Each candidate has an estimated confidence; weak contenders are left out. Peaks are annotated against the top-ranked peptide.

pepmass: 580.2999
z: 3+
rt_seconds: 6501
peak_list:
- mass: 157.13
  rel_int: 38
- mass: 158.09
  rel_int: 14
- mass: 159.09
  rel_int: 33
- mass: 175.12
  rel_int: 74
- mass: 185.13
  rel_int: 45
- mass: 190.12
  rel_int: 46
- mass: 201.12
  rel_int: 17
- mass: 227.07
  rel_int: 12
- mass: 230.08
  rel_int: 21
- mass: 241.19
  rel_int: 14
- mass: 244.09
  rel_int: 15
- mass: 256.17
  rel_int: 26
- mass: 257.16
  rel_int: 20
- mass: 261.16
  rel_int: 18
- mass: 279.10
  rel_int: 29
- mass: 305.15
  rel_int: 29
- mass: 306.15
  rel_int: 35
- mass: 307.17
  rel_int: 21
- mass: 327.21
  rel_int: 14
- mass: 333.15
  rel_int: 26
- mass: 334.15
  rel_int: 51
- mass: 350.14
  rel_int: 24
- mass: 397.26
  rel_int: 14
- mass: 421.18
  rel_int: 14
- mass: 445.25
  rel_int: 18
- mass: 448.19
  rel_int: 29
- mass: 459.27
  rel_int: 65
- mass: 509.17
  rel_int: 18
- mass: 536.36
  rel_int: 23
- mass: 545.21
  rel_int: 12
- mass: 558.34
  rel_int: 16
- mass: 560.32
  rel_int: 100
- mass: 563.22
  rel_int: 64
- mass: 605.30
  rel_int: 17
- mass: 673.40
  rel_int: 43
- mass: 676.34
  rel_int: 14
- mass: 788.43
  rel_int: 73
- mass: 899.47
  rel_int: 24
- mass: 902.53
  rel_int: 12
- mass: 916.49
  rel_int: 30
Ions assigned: {"y5+": 560.32, "y1+": 175.12, "y7+": 788.43, "y4+": 459.27, "b2+": 185.13, "y6+": 673.40, "a2+": 157.13, "y8+": 916.49, "internal YD": 279.10, "b3+": 256.17, "internal AYD": 350.14, "y8-NH3+": 899.47, "b6+": 605.30, "internal QD": 244.09, "b4+": 327.21, "internal AAYD": 421.18, "b7+": 676.34, "y1-NH3+": 158.09}
Candidate: LAAAYDAFQDLTGNLR
Estimated probability: 99%
Modifications: none
Formula: C77H119N21O25
Monoisotopic mass: 1737.8686 Da
Precursor mass error: +5.3 ppm
Cleavages seen: 11 of 15
Observed mass: 1737.878 Da
Order not fixed by the main ion series: L1-A2, Y5-D6, G13-L15

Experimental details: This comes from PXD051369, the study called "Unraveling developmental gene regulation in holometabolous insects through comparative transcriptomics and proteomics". Sample species: Bombyx mori. Sample conditions: material: whole animal; time: egg, freshly laid (white); stage: egg. Peptides were generated by digestion with trypsin. Precursors were fragmented using HCD; instrument: Orbitrap Exploris 480.